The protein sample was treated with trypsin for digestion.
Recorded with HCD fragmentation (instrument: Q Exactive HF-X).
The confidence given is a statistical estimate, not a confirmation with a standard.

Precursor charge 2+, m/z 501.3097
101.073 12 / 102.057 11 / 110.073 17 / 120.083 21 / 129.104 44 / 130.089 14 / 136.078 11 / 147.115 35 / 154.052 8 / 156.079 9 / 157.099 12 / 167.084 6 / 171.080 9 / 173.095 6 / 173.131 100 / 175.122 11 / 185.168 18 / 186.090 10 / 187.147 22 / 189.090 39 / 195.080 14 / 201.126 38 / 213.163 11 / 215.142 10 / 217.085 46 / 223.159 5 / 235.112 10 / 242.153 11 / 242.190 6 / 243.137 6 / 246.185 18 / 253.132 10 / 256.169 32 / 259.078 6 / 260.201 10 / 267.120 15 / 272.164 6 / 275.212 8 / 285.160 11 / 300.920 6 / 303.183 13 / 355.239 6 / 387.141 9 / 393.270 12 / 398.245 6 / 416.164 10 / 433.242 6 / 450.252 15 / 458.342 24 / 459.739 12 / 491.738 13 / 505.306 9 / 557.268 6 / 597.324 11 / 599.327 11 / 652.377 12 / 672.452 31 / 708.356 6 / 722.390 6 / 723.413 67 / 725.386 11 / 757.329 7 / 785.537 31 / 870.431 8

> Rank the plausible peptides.
SELGNLLKK, probability 98%

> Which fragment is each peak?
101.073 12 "none" / 102.057 11 "E immonium" / 110.073 17 "none" / 120.083 21 "none" / 129.104 44 "y1-18" / 130.089 14 "y1-17" / 136.078 11 "none" / 147.115 35 "y1" / 154.052 8 "none" / 156.079 9 "none" / 157.099 12 "none" / 167.084 6 "none" / 171.080 9 "none" / 173.095 6 "none" / 173.131 100 "none" / 175.122 11 "none" / 185.168 18 "none" / 186.090 10 "none" / 187.147 22 "none" / 189.090 39 "a2" / 195.080 14 "none" / 201.126 38 "none" / 213.163 11 "none" / 215.142 10 "none" / 217.085 46 "b2" / 223.159 5 "none" / 235.112 10 "none" / 242.153 11 "none" / 242.190 6 "none" / 243.137 6 "none" / 246.185 18 "none" / 253.132 10 "none" / 256.169 32 "none" / 259.078 6 "none" / 260.201 10 "none" / 267.120 15 "none" / 272.164 6 "none" / 275.212 8 "y2" / 285.160 11 "int(LGN)" / 300.920 6 "none" / 303.183 13 "none" / 355.239 6 "none" / 387.141 9 "none" / 393.270 12 "y7^2+" / 398.245 6 "int(LGNL)" / 416.164 10 "none" / 433.242 6 "none" / 450.252 15 "none" / 458.342 24 "none" / 459.739 12 "none" / 491.738 13 "none" / 505.306 9 "none" / 557.268 6 "none" / 597.324 11 "none" / 599.327 11 "none" / 652.377 12 "none" / 672.452 31 "y6" / 708.356 6 "none" / 722.390 6 "none" / 723.413 67 "none" / 725.386 11 "none" / 757.329 7 "none" / 785.537 31 "y7" / 870.431 8 "none"